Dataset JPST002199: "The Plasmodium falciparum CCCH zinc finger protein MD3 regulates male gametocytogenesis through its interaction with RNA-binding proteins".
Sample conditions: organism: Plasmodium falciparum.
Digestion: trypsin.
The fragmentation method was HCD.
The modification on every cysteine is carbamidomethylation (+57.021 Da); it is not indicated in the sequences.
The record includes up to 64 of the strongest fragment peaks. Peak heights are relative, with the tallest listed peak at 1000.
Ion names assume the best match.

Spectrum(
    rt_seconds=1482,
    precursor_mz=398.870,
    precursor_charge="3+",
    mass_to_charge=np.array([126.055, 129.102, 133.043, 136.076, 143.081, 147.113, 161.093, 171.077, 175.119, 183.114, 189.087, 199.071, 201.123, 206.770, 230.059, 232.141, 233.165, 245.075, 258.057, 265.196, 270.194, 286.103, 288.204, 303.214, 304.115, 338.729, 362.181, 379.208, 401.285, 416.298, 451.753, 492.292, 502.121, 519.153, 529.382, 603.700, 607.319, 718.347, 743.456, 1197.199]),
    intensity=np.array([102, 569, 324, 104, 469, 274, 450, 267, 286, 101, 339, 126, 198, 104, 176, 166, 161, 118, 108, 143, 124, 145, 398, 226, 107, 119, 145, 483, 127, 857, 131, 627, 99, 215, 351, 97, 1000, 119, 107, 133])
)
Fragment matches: {"y(1)-H2O": 129.10, "a(1)": 133.04, "y(1)": 147.11, "b(2)-NH3": 258.06, "y(4)²⁺": 265.20, "y(2)": 303.21, "y(5)²⁺": 338.73, "y(3)": 416.30, "b(4)-NH3": 502.12, "b(4)": 519.15, "y(4)": 529.38}
Peptide: CNEDFLLRK (very strong, 99%)
PTMs: only the fixed ones | Chemical formula: C51H83N15O16S | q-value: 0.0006 | Neutral mass: 1193.588 Da | Residues whose order the peaks leave open: C1-D4